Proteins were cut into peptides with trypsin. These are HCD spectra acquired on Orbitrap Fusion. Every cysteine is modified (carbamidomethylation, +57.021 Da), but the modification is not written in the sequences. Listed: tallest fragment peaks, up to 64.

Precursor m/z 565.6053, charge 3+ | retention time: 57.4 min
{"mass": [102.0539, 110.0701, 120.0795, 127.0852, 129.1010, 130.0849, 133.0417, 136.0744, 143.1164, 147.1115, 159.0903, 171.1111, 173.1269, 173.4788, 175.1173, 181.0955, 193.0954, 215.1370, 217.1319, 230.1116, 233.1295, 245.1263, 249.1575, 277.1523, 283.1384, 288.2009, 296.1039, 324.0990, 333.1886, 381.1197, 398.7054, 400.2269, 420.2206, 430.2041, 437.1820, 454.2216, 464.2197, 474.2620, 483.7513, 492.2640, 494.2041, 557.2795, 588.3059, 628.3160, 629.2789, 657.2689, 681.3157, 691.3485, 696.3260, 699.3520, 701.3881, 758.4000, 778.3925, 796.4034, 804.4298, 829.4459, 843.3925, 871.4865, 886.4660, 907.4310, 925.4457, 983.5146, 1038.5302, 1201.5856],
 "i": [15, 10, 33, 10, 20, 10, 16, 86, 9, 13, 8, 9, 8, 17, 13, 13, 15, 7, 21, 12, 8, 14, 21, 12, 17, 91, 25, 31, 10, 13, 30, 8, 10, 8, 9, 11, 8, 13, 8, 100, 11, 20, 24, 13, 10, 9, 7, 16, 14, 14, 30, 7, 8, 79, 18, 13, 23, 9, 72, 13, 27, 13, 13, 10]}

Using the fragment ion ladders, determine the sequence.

Neutral precursor mass: 1693.794 Da, from m/z 565.6053 at charge 3+.

y series read C-terminus first; origin at water plus a proton (19.018):
y1 147.1115: +128.0937 = K
y2 333.1886: +186.0771 = W
y3 420.2206: +87.0320 = S
y4 557.2795: +137.0589 = H
y5 628.3160: +71.0365 = A
y6 699.3520: +71.0360 = A
y7 796.4034: +97.0514 = P
y8 925.4457: +129.0423 = E
y9 1038.5302: +113.0845 = L/I
y10 1201.5856: +163.0554 = Y
The last y ion falls 493.22 short of MH+, which corresponds to residues not identified by this step

b series read N-terminus first; origin at a proton (1.007):
b2 171.1111: +170.1038 = a gap consistent with A + V, or G + L/I
b4 494.2041: +323.0930 = a gap consistent with C(+57.02) + Y
b5 657.2689: +163.0648 = Y

Combined: <170.1038><323.0930>YLEPAAHSWK. These steps give only the mass of each gap. L = Leu or Ile.

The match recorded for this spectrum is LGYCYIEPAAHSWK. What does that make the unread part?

LG weighs 170.106, for the gap of 170.1038.
YC[+57.0215] weighs 323.094, for the gap of 323.0930.
The peptide's calculated mass is 1693.792 Da.

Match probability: 0.99
Fragment matches:
m/z 102.05: Imm-E
m/z 110.07: Imm-H
m/z 129.10: y1-H2O+
m/z 130.08: y1-NH3+
m/z 133.04: Imm-C(cam)
m/z 136.07: Imm-Y
m/z 143.12: a2+
m/z 147.11: y1+
m/z 159.09: Imm-W
m/z 171.11: b2+
m/z 333.19: y2+
m/z 381.12: internal GYC
m/z 398.71: y7++
m/z 420.22: y3+
m/z 437.18: internal CYI
m/z 454.22: y8-H2O++
m/z 464.22: internal PAAHS
m/z 494.20: b4+
m/z 557.28: y4+
m/z 628.32: y5+
m/z 629.28: b11-H2O++
m/z 657.27: b5+
m/z 681.32: y11++
m/z 699.35: y6+
m/z 778.39: y7-H2O+
m/z 796.40: y7+
m/z 907.43: y8-H2O+
m/z 925.45: y8+
m/z 1038.53: y9+
m/z 1201.59: y10+
Probably co-isolated: FPGQLNADLR/2 at m/z 565.80, with y1+ 175.12, b2+ 245.13, y2+ 288.20, b4+ 430.20, y4+ 474.26, y5+ 588.31, y6+ 701.39, y7+ 829.45, b8+ 843.39, y8+ 886.47, y9+ 983.51